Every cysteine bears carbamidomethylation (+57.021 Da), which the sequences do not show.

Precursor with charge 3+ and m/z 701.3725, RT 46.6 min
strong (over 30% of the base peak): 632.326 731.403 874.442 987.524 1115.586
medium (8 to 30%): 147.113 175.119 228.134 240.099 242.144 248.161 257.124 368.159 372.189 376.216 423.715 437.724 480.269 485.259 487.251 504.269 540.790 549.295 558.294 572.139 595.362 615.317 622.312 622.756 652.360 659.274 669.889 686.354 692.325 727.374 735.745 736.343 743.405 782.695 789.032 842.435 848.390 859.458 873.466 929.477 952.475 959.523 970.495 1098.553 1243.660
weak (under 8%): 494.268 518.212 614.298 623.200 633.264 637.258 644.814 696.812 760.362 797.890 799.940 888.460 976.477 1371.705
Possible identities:
1. VQDRLDFLQQQVQQQTK - confident, 99%
Modified residues: none
Precursor error: +1.9 ppm
Share of listed intensity explained: 61%
Bond coverage: 12 of 16
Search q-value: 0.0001
Source protein: Transmembrane protein (TGME49_311230, A0A125YPQ0)
Protein positions: 3489-3505
Protein's organism: Toxoplasma gondii
Peak identities:
147.113  y1+
228.134  b2+
248.161  y2+
257.124  int QQ
376.216  y3+
437.724  b7++
485.259  b8-H2O++
487.251  y4-NH3+
494.268  b8++
504.269  y4+
549.295  b9-H2O++
558.294  b9++
615.317  y5-NH3+
632.326  y5+
686.354  b11++
727.374  b6+
731.403  y6+
842.435  y7-NH3+
859.458  y7+
874.442  b7+
929.477  y15-NH3++
970.495  b8-NH3+
987.524  b8+
1098.553  b9-NH3+
1115.586  b9+
1243.660  b10+
1371.705  b11+

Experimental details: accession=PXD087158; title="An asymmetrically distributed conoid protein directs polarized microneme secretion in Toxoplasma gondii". The sample was prepared from Toxoplasma gondii ME49. Biotinylated proteins enriched on streptavidin magnetic beads, separated by SDS-PAGE, in-gel reduced, alkylated and trypsin-digested; peptides analysed by LC-MS/MS on Orbitrap Astral and Orbitrap Eclipse. Experimental condition: extract: streptavidin enrichment of biotinylated proteins, in-gel tryptic digest. Digestion protease: trypsin.